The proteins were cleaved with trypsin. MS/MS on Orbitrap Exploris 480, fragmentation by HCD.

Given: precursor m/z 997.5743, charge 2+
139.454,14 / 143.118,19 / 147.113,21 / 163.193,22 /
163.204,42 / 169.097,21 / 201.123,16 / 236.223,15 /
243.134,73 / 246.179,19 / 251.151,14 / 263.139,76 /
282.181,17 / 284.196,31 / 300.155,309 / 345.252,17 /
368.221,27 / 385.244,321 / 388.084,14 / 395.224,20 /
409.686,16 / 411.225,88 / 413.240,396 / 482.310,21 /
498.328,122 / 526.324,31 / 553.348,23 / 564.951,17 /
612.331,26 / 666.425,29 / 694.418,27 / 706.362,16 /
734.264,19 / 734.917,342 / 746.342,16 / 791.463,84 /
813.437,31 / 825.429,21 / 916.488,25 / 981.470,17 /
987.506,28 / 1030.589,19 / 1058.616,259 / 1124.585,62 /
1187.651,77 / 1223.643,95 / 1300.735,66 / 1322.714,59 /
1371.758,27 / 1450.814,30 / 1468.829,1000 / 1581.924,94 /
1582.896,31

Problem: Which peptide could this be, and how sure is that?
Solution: LEGIIPALEPSHALAHVVK (99%)

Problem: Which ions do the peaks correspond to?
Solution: [(147.113, "y1"), (246.179, "y2"), (345.252, "y3"), (482.310, "y4"), (553.348, "y5"), (666.425, "y6"), (1058.616, "y10"), (1187.651, "y11"), (1300.735, "y12"), (1371.758, "y13"), (1468.829, "y14"), (734.917, "y14^2"), (1581.924, "y15"), (791.463, "y15^2"), (243.134, "b2"), (300.155, "b3"), (413.240, "b4"), (526.324, "b5"), (694.418, "b7"), (1450.814, "y14-18"), (395.224, "b4-18"), (385.244, "a4"), (498.328, "a5"), (169.097, "internal PA"), (282.181, "internal IPA"), (284.196, "internal GII"), (411.225, "internal PALE")]

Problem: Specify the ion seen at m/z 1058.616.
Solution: The annotation at m/z 1058.616 is y10, which stands for the last 10 residues (PSHALAHVVK), charge 1+.

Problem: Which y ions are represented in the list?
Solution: y1, y2, y3, y4, y5, y6, y10, y11, y12, y13, y14 and y15.